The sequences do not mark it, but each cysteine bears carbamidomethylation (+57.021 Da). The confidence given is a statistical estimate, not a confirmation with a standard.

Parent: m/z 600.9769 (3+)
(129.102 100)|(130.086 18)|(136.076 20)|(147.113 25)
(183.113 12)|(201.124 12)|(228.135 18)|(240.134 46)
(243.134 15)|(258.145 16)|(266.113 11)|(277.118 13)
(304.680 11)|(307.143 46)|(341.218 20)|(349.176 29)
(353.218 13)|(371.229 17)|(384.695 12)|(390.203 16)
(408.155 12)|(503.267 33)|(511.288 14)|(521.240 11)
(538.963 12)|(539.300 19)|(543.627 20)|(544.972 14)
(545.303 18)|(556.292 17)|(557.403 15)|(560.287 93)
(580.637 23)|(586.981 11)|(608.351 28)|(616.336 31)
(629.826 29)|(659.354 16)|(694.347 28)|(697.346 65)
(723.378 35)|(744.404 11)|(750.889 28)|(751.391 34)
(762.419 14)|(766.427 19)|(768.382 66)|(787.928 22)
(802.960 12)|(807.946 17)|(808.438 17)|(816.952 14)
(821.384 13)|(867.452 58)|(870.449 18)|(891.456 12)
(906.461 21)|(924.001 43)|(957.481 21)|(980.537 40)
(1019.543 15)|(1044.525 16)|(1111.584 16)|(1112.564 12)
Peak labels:
147.113: y1 +K
307.143: y2 +C
503.267: y4 +PV
560.287: y5 +G
697.346: y6 +H
349.176: y6++
768.382: y7 +A
384.695: y7++
867.452: y8 +V
980.537: y9 +L
1111.584: y10 +M
556.292: y10++
629.826: y11++ +F
694.347: y12++ +E
750.889: y13++ +L
543.627: y14+++ +K
821.384: b6
129.102: y1-H2O
130.086: y1-NH3
353.218: internal KLE-H2O
371.229: internal KLE
390.203: internal LEF
521.240: internal LEFM
751.391: y13++ iso1
Best hit: (+43.01)-EKLEFMLVAHGPVCK
Probability: 0.98
Other candidates: n/a
Modified residues: carbamylation on the N-terminus
Elemental formula: C80H129N21O22S2
Calculated monoisotopic mass: 1799.9062 Da
Precursor mass error: +1.5 ppm
Cleavages seen: 13 of 14
From protein: Fos-related antigen 2 (FOSL2, P15408)
Location: 178-192
Order not fixed by the main ion series: P12-V13

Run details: This one is from Homo sapiens. Sample details: strain: U2OS; treatment: hydroxyurea; time: 24 h; extract: His10-SUMO-2 conjugate purification (denaturing). Cleavage enzyme: trypsin. The technique used to fragment the peptides was HCD.